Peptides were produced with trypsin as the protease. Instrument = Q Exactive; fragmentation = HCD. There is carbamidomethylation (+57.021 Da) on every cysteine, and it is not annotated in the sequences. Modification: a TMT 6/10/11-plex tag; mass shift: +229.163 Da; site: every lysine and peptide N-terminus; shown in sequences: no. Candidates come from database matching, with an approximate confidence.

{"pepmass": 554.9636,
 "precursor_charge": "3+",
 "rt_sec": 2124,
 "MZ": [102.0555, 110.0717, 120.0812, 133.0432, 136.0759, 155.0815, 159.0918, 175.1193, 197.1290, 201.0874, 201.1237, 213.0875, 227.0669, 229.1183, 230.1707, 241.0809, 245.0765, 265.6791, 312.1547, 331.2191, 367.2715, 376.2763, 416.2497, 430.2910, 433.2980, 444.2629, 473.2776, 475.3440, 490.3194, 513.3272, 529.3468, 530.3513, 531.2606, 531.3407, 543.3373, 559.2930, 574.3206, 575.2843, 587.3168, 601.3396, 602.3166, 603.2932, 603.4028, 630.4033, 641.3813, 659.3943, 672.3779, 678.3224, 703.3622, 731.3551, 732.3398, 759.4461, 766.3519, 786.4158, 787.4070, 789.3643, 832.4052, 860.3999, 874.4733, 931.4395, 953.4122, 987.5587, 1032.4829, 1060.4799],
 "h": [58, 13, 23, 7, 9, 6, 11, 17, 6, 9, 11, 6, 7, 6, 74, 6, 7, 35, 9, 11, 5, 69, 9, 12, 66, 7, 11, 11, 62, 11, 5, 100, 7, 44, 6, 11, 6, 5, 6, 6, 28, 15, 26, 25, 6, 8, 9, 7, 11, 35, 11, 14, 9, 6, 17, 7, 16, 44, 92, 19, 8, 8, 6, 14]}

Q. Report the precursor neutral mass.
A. Applying (m/z − 1.00728) × 3 yields 1661.869 Da.

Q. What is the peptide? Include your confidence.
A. WGEEEAELNK, almost certain, 99%

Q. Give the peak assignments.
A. 102.0555 (E immonium); 159.0918 (W immonium); 230.1707 (intact tag); 376.2763 (y1); 416.2497 (b1); 490.3194 (y2); 574.3206 (a3); 602.3166 (b3); 603.4028 (y3); 703.3622 (a4); 731.3551 (b4); 832.4052 (a5); 860.3999 (b5); 931.4395 (b6); 1032.4829 (a7); 1060.4799 (b7)